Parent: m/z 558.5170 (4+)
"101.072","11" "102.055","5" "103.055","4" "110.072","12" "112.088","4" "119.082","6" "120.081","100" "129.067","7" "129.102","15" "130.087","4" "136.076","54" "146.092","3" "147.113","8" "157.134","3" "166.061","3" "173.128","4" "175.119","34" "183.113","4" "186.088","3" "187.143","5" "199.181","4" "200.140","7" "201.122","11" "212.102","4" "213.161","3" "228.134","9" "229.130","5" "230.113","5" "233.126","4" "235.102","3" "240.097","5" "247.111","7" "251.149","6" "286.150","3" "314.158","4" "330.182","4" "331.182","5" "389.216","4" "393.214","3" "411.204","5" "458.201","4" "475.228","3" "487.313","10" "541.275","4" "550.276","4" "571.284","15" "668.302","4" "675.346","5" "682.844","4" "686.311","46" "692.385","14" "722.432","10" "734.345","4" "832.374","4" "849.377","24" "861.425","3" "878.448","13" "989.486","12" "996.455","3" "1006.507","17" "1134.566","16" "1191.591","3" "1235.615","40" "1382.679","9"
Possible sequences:
- DIREGDYFTQQGEFRVDR: secure, 99%
Modifications: none
Theoretical neutral mass: 2230.0403 Da
Explained intensity: 69%
Measured neutral mass: 2230.039 Da
Stretches of unproven order: D1-G5, G12-E13, F14-R15, V16-D17
Interpreted peaks:
"101.072","11" [Imm-Q] "102.055","5" [Imm-E] "103.055","4" [?] "110.072","12" [?] "112.088","4" [Imm-R-17] "119.082","6" [?] "120.081","100" [Imm-F] "129.067","7" [?] "129.102","15" [?] "130.087","4" [?] "136.076","54" [Imm-Y] "146.092","3" [?] "147.113","8" [?] "157.134","3" [?] "166.061","3" [?] "173.128","4" [?] "175.119","34" [y1] "183.113","4" [?] "186.088","3" [int QG] "187.143","5" [?] "199.181","4" [?] "200.140","7" [?] "201.122","11" [a2] "212.102","4" [int TQ-18] "213.161","3" [?] "228.134","9" [?] "229.130","5" [?] "230.113","5" [int TQ] "233.126","4" [?] "235.102","3" [?] "240.097","5" [?] "247.111","7" [?] "251.149","6" [?] "286.150","3" [int RE] "314.158","4" [?] "330.182","4" [?] "331.182","5" [?] "389.216","4" [y3] "393.214","3" [?] "411.204","5" [?] "458.201","4" [int REGD] "475.228","3" [?] "487.313","10" [?] "541.275","4" [?] "550.276","4" [?] "571.284","15" [b5] "668.302","4" [b6-18] "675.346","5" [?] "682.844","4" [y11-18^2] "686.311","46" [b6] "692.385","14" [y5] "722.432","10" [?] "734.345","4" [?] "832.374","4" [?] "849.377","24" [b7] "861.425","3" [y7-17] "878.448","13" [y7] "989.486","12" [y8-17] "996.455","3" [?] "1006.507","17" [y8] "1134.566","16" [y9] "1191.591","3" [?] "1235.615","40" [y10] "1382.679","9" [y11]

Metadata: Sample organism: Rattus norvegicus. Recorded for this sample: material: primary hippocampal neurons, immunoprecipitate; time: 10 days in vitro. enzyme=trypsin. Instrument | Q Exactive HF-X. Fragment m/z values are singly charged equivalents where a charge could be assigned, and as recorded otherwise.